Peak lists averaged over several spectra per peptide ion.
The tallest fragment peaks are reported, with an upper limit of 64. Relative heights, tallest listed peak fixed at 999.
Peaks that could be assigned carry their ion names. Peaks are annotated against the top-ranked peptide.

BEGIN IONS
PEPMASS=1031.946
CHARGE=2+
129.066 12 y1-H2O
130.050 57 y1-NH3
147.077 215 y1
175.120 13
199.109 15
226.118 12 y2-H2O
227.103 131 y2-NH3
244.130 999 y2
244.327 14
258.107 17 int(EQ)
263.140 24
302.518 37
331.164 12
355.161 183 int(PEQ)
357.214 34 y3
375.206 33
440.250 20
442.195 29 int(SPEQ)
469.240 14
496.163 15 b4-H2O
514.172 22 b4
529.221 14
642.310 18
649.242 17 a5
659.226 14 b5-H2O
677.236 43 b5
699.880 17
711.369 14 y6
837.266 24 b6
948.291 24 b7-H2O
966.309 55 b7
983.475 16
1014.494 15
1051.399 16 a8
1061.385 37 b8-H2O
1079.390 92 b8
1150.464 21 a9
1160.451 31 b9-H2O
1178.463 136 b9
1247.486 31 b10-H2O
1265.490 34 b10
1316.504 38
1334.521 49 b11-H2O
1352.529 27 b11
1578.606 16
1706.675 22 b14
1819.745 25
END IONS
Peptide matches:
1. EC(+57.02)SHYC(+57.02)ELVSSPEQIPQ - secure
PTMs: carbamidomethylation on C2 and carbamidomethylation on C6; Monoisotopic mass: 2061.8772 Da; Intensity explained: 88%; Protein's organism: Escherichia coli

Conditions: Organism(s): Escherichia coli. Peptide fragmentation: HCD.